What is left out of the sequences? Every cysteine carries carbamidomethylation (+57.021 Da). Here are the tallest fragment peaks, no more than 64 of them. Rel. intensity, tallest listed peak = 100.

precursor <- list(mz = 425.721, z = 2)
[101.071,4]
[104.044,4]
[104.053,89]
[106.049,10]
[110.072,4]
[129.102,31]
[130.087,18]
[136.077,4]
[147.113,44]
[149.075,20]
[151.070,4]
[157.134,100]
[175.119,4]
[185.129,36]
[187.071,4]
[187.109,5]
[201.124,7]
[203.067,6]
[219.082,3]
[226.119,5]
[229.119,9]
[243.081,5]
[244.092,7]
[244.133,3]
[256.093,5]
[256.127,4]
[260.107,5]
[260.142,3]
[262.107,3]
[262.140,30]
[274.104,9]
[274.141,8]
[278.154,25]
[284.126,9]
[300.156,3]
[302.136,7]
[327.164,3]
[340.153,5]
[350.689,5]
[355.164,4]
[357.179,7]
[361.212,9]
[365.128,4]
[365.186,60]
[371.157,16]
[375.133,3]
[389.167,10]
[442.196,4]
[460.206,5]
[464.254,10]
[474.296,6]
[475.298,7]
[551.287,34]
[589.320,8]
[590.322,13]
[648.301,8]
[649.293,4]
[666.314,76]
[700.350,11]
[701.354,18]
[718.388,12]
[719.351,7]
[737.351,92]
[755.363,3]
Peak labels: 104.053 immonium M, 129.102 y1-H2O, 130.087 y1-NH3, 147.113 y1, 157.134 a2, 185.129 b2, 187.071 AD internal, 187.109 SV internal, 203.067 DS internal, 219.082 SM internal, 256.093 ADS-H2O internal, 260.142 y2-H2O, 274.104 ADS internal, 274.141 SVS internal, 278.154 y2, 284.126 DSV-H2O internal, 300.156 b3, 302.136 DSV internal, 365.186 y3, 389.167 DSVS internal, 464.254 y4, 551.287 y5, 648.301 y6-H2O, 649.293 y6-NH3, 666.314 y6, 737.351 y7
Plausible peptides:
  LADSVSMK (0.99)
Chemical formula: C35H63N9O13S
Calculated mass: 849.4266 Da
Matched intensity: 71%
Bonds covered: 7 of 7
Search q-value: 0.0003
Neutral mass: 849.427 Da
Residues the ladder does not order: none
Likely interfering peptide: MQDIVDK, charge 2, m/z 424.71; its peaks: 260.107 b2, 262.140 y2, 361.212 y3, 375.133 b3, 474.296 y4, 589.320 y5

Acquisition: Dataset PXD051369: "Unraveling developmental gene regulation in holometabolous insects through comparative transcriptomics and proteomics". In terms of species, the sample is from Bombyx mori. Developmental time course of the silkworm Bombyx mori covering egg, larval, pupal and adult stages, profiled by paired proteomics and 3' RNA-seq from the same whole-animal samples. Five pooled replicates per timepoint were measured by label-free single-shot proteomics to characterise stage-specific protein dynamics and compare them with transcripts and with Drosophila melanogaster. Sample conditions: material: whole animal; time: pupa, day 3 post-pupation; stage: pupa. The peptides come from proteins digested with trypsin. Which instrument and fragmentation? Orbitrap Exploris 480 and HCD.